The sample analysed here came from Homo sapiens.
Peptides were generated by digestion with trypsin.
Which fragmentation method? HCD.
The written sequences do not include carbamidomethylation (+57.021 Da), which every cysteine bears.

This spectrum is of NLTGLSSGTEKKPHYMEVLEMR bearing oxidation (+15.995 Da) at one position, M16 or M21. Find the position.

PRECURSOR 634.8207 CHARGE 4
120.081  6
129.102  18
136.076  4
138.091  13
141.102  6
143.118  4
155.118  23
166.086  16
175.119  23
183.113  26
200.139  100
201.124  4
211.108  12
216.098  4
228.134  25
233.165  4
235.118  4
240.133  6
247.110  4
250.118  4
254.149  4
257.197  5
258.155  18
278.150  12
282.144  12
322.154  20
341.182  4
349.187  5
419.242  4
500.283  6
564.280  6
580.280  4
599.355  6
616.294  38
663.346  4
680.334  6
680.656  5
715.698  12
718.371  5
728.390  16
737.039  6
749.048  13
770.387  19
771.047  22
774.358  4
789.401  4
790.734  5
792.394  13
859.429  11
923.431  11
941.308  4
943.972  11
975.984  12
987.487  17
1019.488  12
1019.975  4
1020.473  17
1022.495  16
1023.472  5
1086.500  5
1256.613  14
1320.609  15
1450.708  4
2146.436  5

Site = M21; peptide = NLTGLSSGTEKKPHYMEVLEM[Oxidation]R. Placement on M21 fits y2 at 322.154, y4 at 564.280 and y6 at 792.394; placement on M16 does not.

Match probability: 99%
Fragment annotation: 200.139 a2, 228.134 b2, 175.119 y1, 322.154 y2, 770.387 y20³⁺, 258.155 y2-CH4SO, 987.487 y17-CH4SO²⁺, 1022.495 y8-CH4SO, 728.390 y6-CH4SO, 1320.609 y10, 1256.613 y10-CH4SO, 792.394 y6, 975.984 y16²⁺, 211.108 b2-NH3, 1019.488 y17²⁺, 859.429 y7-CH4SO, 943.972 y16-CH4SO²⁺, 923.431 y7, 500.283 y4-CH4SO, 564.280 y4, 599.355 y5-CH4SO, 1086.500 y8, 136.076 Y immonium, 663.346 y5